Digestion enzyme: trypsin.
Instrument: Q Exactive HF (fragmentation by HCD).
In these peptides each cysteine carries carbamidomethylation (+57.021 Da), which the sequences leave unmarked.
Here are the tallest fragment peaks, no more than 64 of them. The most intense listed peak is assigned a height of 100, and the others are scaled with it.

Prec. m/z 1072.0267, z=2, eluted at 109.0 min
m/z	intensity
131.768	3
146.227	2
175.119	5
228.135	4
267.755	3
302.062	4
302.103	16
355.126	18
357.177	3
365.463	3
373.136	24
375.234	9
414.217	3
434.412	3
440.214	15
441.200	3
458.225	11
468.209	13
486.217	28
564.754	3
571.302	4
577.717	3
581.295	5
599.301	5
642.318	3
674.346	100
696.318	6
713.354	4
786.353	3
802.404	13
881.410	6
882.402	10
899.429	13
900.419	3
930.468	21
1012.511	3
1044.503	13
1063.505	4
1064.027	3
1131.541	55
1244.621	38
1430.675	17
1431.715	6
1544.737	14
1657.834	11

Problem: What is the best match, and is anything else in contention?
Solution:
1. EENILNWLSNGAQPSDTVR: 0.99

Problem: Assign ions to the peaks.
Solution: 175.12 = y1, 228.14 = int NI, 355.13 = b3-H2O, 357.18 = int ENI, 373.14 = b3, 375.23 = y3, 458.23 = a4, 468.21 = b4-H2O, 486.22 = b4, 581.30 = b5-H2O, 599.30 = b5, 674.35 = y6, 696.32 = b6-NH3, 713.35 = b6, 802.40 = y7, 881.41 = b7-H2O, 882.40 = b7-NH3, 899.43 = b7, 930.47 = y9, 1012.51 = b8, 1044.50 = y10, 1063.51 = precursor-NH3++, 1131.54 = y11, 1244.62 = y12, 1544.74 = y14, 1657.83 = y15

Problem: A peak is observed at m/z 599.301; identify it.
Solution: The peak at m/z 599.301 comes from b5, that is, the first 5 residues (EENIL), charge 1+.

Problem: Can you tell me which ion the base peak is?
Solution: That's y6 at m/z 674.346, in other words the last 6 residues (PSDTVR), charge 1+.